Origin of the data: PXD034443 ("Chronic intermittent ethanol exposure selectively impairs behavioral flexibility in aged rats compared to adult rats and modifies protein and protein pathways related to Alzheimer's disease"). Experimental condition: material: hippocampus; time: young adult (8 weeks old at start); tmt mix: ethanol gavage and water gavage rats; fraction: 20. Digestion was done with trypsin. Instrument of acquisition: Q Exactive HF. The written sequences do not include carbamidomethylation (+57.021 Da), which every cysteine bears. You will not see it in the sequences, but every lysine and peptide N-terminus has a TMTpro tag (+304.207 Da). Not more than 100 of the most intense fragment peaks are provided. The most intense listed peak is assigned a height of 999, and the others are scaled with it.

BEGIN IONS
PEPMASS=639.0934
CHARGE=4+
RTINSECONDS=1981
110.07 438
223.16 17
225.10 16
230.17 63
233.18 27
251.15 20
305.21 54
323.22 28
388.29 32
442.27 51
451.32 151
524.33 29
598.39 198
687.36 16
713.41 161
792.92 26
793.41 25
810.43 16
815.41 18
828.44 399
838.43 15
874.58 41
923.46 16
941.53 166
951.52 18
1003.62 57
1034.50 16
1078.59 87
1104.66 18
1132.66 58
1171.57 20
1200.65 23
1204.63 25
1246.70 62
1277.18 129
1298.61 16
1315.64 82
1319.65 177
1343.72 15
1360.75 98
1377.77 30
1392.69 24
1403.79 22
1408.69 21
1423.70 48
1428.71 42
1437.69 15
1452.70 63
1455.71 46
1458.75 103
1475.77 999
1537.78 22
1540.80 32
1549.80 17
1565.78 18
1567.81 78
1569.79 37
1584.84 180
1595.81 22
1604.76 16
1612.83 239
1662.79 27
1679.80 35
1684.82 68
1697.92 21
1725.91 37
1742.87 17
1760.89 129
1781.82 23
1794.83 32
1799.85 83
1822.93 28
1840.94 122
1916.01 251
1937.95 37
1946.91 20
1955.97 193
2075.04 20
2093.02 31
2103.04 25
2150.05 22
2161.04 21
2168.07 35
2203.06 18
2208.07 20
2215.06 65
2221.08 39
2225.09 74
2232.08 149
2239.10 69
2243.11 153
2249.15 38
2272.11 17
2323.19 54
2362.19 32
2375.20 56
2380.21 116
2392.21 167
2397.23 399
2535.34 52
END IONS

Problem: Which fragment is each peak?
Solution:
- immonium H, 110.07
- internal HL-CO, 223.16
- internal HL, 251.15
- cleaved tag, 305.21
- b1, 442.27
- y1, 451.32
- y2, 598.39
- y3, 713.41
- y4-H2O, 810.43
- y4, 828.44
- b2, 874.58
- y5, 941.53
- b3, 1003.62
- y6, 1078.59
- a4, 1104.66
- b4, 1132.66
- b5, 1246.70
- precursor^2, 1277.18
- b6-NH3, 1343.72
- b6, 1360.75
- b7-NH3, 1458.75
- b7, 1475.77
- a8, 1584.84
- b8-NH3, 1595.81
- b8, 1612.83
- a9, 1697.92
- b9, 1725.91
- b10-H2O, 1822.93
- b10, 1840.94
- b11-H2O, 1937.95
- b11, 1955.97
- a12, 2075.04
- b12, 2103.04

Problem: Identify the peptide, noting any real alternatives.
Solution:
- HKEENNDHLDDFK (0.99)